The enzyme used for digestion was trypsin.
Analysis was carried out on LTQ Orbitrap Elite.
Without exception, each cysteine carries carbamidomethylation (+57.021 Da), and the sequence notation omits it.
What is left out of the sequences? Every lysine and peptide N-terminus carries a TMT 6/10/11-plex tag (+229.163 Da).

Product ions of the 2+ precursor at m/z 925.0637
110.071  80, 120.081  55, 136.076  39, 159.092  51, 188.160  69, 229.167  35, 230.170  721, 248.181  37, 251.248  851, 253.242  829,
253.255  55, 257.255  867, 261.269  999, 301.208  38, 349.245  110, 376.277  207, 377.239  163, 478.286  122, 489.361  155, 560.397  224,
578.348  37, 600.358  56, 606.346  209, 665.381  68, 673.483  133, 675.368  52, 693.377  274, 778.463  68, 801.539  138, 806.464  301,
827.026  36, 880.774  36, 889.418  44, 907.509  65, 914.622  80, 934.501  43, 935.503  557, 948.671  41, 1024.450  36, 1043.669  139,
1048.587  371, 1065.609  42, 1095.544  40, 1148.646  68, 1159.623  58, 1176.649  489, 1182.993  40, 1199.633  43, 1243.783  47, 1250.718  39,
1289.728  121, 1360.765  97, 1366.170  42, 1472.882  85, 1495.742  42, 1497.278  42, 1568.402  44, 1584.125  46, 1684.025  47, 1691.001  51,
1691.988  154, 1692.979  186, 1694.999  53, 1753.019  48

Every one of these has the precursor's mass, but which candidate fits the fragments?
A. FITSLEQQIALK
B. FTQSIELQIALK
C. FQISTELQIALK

(B)
Totals of matched b and y ions: 11 for A, 19 for B and 15 for C.

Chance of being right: 99%
Matched peaks: imm. F (120.081); whole tag (230.170); a1 (349.245); y1 (376.277); b1 (377.239); b2 (478.286); y2 (489.361); y3 (560.397); a3 (578.348); b3 (606.346); a4 (665.381); y4 (673.483); b4-H2O (675.368); b4 (693.377); a5 (778.463); y5 (801.539); b5 (806.464); a6 (907.509); y6 (914.622); b6 (935.503); y7 (1043.669); b7 (1048.587); a8 (1148.646); b8-NH3 (1159.623); b8 (1176.649); y9 (1243.783); b9 (1289.728); b10 (1360.765); y11 (1472.882)